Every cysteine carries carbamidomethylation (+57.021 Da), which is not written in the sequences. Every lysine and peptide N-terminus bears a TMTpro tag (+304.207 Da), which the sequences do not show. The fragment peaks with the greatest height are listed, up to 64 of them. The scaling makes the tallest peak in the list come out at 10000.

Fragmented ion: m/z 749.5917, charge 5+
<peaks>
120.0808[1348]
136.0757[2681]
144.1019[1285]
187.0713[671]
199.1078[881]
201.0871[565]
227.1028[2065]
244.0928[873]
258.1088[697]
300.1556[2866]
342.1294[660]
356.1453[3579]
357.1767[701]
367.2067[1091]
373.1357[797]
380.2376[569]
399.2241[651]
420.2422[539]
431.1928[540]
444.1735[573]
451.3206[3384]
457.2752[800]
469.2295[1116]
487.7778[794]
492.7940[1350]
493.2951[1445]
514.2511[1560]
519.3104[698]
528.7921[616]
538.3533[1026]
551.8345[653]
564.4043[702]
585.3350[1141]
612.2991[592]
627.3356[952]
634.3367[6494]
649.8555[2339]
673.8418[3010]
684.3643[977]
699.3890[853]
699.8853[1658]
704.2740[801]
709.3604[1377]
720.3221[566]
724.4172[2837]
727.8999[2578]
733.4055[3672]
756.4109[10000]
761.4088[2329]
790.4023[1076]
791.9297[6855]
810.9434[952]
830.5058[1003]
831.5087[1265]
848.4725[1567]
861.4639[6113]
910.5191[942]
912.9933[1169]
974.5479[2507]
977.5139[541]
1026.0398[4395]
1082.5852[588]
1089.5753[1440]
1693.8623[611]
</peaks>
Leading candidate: DVDVQIDQEAYLPEEIAGGVEIYNGDRK (high)
Modified residues: only the fixed ones
Molecular formula: C152[13C]14H261N37[15N]4O56
Calculated monoisotopic mass: 3742.9187 Da
Matched intensity: 67%
Bond coverage: 20 of 27
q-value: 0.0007
From protein: V-type proton ATPase subunit E 1 (Atp6v1e1, P50518)
Position in protein: 162-189
Species: Mus musculus
Stretches of unproven order: Q8-Y11, Y23-R27
Fragment annotation:
m/z 756.4109: y11^2
m/z 791.9297: y12^2
m/z 634.3367: b3
m/z 861.4639: b5
m/z 1026.0398: y16^2
m/z 733.4055: b4
m/z 356.1453: int PEE
m/z 451.3206: y1
m/z 136.0757: Y immonium
m/z 727.8999: y10^2
m/z 974.5479: b6
m/z 649.8555: y8^2
m/z 227.1028: int PE
m/z 848.4725: y13^2
m/z 1089.5753: b7
m/z 912.9933: y14^2
m/z 585.3350: y7^2
m/z 469.2295: int LPEE
m/z 684.3643: y16^3
m/z 199.1078: int PE-CO
m/z 244.0928: int DQ
m/z 699.3890: y9^2
m/z 373.1357: int DQE
m/z 357.1767: int QID
m/z 519.3104: b2
m/z 258.1088: int QE
m/z 399.2241: int GVEI
m/z 528.7921: y6^2
m/z 1693.8623: b12
m/z 1082.5852: y17^2
m/z 444.1735: int DQEA
m/z 201.0871: int EA
m/z 977.5139: y15^2
m/z 420.2422: b1

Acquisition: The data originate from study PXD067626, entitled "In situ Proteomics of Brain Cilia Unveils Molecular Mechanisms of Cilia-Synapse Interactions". Biological source: Mus musculus. Sample conditions: extract: streptavidin-enriched biotinylated proteins; fraction: fraction 4. For digestion, trypsin was used. How were the ions fragmented? By HCD.